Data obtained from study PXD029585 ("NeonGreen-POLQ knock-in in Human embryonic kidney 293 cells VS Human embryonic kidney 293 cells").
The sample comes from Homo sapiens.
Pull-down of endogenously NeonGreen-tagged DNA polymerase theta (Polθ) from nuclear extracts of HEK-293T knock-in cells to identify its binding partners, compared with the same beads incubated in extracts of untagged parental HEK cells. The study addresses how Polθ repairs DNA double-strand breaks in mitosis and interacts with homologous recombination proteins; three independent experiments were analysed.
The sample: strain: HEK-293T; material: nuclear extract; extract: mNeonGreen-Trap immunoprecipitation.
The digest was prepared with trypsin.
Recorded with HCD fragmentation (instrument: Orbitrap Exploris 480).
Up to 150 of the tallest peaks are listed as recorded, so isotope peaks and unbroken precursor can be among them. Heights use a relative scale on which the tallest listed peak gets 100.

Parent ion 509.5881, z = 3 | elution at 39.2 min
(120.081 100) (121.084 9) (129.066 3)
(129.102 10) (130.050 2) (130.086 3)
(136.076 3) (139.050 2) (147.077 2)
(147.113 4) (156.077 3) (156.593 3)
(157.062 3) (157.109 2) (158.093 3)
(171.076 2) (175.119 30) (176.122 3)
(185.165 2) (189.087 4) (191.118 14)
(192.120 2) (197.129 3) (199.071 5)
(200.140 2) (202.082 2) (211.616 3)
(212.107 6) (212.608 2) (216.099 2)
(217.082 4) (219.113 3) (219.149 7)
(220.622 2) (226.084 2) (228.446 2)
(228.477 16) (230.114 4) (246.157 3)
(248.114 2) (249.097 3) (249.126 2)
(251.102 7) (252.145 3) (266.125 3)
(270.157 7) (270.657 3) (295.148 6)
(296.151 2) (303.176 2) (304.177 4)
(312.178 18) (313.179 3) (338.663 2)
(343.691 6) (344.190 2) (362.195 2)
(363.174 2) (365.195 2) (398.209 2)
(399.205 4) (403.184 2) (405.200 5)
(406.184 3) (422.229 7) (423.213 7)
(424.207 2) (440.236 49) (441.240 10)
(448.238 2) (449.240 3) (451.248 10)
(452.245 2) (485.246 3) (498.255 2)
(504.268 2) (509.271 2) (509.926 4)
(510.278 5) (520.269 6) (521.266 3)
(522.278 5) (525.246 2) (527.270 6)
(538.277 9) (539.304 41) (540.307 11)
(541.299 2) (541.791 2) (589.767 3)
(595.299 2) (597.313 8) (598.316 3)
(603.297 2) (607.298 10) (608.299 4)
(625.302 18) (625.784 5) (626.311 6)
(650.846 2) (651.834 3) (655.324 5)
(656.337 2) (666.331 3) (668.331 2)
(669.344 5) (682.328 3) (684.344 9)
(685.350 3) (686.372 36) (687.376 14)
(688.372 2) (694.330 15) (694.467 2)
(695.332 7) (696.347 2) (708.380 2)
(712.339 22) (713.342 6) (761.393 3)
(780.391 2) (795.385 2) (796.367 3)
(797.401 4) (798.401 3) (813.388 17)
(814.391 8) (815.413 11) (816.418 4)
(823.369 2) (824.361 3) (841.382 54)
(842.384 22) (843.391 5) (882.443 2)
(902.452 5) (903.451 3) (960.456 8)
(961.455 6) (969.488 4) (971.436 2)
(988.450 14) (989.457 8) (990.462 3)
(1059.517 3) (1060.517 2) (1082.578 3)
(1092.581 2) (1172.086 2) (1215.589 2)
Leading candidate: RFFSSSEFVQHR (almost certain, 99%)
Calculated mass: 1525.7426 Da
Error: -0.1 ppm
Explained intensity: 75%
Bond coverage: 10 of 11
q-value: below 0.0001
Precursor neutral mass: 1525.742 Da
Stretches of unproven order: R1-F2
Ions assigned: y1 = 175.119 | y2 = 312.178 | y2^2 = 156.593 | y3 = 440.236 | y3^2 = 220.622 | y4 = 539.304 | y4^2 = 270.157 | y5 = 686.372 | y5^2 = 343.691 | y6 = 815.413 | y7 = 902.452 | b2 = 304.177 | b3 = 451.248 | b4 = 538.277 | b5 = 625.302 | b6 = 712.339 | b7 = 841.382 | b8 = 988.450 | b10 = 1215.589 | y1-H2O = 157.109 | y1-NH3 = 158.093 | y2-NH3 = 295.148 | y3-H2O = 422.229 | y3-NH3 = 423.213 | y3-NH3^2 = 212.107 | y4-NH3 = 522.278 | y5-NH3 = 669.344 | y6-H2O = 797.401 | y6-H2O^2 = 399.205 | b4-H2O = 520.269 | b5-H2O = 607.298 | b6-H2O = 694.330 | b7-H2O = 823.369 | b7-NH3 = 824.361 | b8-NH3 = 971.436 | a5 = 597.313 | a6 = 684.344 | a7 = 813.388 | a8 = 960.456 | internal SE-CO = 189.087 | internal SE-H2O = 199.071 | internal SE = 217.082 | internal QH = 266.125 | internal VQH = 365.195 | imm. F = 120.081 | imm. F 13C = 121.084 | y1 13C = 176.122 | y3-NH3^2 13C = 212.608 | y4^2 13C = 270.657 | y2-NH3 13C = 296.151 | y2 13C = 313.179 | y5^2 13C = 344.190 | y3 13C = 441.240 | y4 13C = 540.307 | a5 13C = 598.316 | b5-H2O 13C = 608.299 | b5 13C = 626.311 | a6 13C = 685.350 | y5 13C = 687.376 | b6-H2O 13C = 695.332 | b6 13C = 713.342 | y6-H2O 13C = 798.401 | a7 13C = 814.391 | y6 13C = 816.418 | b7 13C = 842.384 | b7 13C2 = 843.391 | y7 13C = 903.451 | a8 13C = 961.455 | b8 13C = 989.457 | b8 13C2 = 990.462